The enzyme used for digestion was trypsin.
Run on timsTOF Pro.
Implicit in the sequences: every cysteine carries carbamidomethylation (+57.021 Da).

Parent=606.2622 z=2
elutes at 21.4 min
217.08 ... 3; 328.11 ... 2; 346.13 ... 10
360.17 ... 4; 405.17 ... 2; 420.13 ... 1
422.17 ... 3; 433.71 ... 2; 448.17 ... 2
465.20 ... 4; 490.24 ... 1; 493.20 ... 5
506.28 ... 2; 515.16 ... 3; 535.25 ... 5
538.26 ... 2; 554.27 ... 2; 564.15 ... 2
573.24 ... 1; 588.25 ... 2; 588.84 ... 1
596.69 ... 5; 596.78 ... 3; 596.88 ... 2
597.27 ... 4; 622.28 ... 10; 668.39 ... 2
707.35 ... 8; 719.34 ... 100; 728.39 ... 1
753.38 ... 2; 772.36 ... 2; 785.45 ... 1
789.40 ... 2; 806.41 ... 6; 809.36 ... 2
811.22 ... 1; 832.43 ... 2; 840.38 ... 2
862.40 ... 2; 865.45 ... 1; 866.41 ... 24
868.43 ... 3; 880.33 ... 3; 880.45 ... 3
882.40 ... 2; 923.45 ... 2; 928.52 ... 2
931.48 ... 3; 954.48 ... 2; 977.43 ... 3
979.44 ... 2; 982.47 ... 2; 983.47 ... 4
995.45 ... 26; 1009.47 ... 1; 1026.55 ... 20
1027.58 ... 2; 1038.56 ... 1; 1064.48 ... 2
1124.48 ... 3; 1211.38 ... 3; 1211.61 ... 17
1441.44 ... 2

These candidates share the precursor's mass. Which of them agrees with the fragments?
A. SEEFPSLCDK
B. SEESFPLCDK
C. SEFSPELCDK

Candidate A: SEEFPSLCDK.

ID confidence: almost certain
Annotated peaks: 217.08 [b2], 328.11 [b3-18], 346.13 [b3], 360.17 [y6^2+], 422.17 [y3], 433.71 [y7^2+], 465.20 [a4], 493.20 [b4], 535.25 [y4], 573.24 [int PSLCD], 597.27 [precursor-18^2+], 622.28 [y5], 719.34 [y6], 772.36 [b7-18], 866.41 [y7], 977.43 [y8-18], 995.45 [y8], 1124.48 [y9]